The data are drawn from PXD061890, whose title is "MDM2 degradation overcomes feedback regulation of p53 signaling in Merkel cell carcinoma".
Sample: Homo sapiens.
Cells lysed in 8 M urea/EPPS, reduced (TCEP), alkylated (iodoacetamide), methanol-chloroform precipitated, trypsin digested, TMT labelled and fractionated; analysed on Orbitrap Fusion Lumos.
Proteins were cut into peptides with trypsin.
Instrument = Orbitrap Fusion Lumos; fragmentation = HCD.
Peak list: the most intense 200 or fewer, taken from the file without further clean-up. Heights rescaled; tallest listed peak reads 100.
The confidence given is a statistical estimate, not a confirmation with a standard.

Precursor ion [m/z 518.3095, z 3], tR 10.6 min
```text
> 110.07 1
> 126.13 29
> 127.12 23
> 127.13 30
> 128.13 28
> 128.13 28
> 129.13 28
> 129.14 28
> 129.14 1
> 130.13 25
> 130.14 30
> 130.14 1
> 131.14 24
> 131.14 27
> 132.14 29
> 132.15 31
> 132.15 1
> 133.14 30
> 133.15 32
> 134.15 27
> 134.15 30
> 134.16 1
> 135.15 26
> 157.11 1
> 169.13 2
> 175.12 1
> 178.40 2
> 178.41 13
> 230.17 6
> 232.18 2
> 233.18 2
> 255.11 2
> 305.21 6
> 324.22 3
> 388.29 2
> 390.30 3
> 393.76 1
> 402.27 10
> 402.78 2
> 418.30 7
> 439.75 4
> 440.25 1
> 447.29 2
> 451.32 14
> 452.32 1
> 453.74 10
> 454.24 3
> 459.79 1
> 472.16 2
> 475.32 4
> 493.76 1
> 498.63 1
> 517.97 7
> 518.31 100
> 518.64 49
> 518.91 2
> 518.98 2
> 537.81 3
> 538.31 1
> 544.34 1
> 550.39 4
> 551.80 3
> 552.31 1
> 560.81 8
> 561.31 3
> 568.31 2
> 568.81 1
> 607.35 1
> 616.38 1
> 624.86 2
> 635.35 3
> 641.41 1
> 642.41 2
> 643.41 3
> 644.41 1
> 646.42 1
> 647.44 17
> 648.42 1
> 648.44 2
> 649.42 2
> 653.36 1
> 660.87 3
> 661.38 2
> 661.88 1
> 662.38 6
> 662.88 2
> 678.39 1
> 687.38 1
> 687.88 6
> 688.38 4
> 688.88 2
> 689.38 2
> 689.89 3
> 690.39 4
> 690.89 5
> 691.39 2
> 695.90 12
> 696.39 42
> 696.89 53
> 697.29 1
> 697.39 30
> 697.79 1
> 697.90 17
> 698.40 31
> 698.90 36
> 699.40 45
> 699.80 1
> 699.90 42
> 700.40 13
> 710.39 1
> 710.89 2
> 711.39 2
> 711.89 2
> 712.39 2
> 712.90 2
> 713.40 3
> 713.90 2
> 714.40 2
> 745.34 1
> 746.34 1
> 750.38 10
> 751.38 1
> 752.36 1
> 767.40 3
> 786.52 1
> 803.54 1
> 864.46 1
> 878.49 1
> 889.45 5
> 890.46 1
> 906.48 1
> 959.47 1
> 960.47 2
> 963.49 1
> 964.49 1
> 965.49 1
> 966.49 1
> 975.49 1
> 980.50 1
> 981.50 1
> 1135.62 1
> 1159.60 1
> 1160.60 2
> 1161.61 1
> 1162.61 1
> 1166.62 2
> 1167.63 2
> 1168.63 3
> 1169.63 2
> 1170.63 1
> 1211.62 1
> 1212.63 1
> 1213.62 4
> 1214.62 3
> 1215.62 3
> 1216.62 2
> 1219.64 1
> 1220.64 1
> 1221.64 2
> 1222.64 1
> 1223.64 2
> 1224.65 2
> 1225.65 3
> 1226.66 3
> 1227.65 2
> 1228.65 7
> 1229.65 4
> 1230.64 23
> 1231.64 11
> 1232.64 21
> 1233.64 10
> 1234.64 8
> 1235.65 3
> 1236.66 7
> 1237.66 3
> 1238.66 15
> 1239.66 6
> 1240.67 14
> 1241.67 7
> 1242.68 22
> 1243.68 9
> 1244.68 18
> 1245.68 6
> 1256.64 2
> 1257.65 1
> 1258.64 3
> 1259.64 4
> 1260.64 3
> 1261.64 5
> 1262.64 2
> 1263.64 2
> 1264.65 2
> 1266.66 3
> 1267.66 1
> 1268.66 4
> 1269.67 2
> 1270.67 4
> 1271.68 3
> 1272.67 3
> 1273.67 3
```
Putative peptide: (+304.21)-LGC(+57.02)DRPVK(+304.21) (0.99)
Mods: a TMTpro tag on the N-terminus, carbamidomethylation on C3 and a TMTpro tag on K8; Theoretical neutral mass: 1551.9052 Da; Error: +0.9 ppm; Explained intensity: 50%; Bond coverage: 7 of 7; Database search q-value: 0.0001; Taxon: Homo sapiens; Neutral mass: 1551.907 Da; Order not fixed by the main ion series: none
Peak labels:
- 451.32: y1
- 550.39: y2
- 647.44: y3
- 324.22: y3^2+
- 803.54: y4
- 402.27: y4^2+
- 459.79: y5^2+
- 1135.62: y7
- 568.31: y7^2+
- 418.30: b1
- 475.32: b2
- 635.35: b3
- 750.38: b4
- 906.48: b5
- 453.74: b5^2+
- 551.80: b7^2+
- 786.52: y4-NH3
- 393.76: y4-NH3^2+
- 889.45: b5-NH3
- 493.76: b6-NH3^2+
- 390.30: a1
- 607.35: a3
- 878.49: a5
- 518.31: prec^3+
- 305.21: intact tag
- 126.13: tag reporter
- 127.12: tag reporter
- 127.13: tag reporter
- 128.13: tag reporter
- 128.13: tag reporter
- 129.13: tag reporter
- 129.14: tag reporter
- 129.14: tag reporter
- 130.13: tag reporter
- 130.14: tag reporter
- 130.14: tag reporter
- 131.14: tag reporter
- 131.14: tag reporter
- 132.14: tag reporter
- 132.15: tag reporter
- 132.15: tag reporter
- 133.14: tag reporter
- 133.15: tag reporter
- 134.15: tag reporter
- 134.15: tag reporter
- 134.16: tag reporter
- 135.15: tag reporter
- 402.78: y4^2+ iso1
- 452.32: y1 iso1
- 454.24: b5^2+ iso1
- 518.64: prec^3+ iso1
- 518.98: prec^3+ iso2
- 552.31: b7^2+ iso1
- 568.81: y7^2+ iso1
- 648.44: y3 iso1
- 751.38: b4 iso1
- 890.46: b5-NH3 iso1